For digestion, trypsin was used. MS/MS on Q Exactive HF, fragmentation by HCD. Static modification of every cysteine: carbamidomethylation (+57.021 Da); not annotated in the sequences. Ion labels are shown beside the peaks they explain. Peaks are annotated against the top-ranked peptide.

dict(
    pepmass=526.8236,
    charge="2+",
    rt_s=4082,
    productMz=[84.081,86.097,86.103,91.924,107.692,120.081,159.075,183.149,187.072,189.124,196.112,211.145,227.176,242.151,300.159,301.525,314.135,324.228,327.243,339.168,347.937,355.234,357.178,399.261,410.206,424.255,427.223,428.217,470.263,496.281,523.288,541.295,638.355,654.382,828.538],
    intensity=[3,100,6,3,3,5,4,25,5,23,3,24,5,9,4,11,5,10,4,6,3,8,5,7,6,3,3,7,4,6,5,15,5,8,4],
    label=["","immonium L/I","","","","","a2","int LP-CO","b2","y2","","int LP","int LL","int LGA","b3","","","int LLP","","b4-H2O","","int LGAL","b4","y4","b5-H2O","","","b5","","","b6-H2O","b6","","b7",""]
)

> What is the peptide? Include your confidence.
{"ADLGALLPILG": 0.99}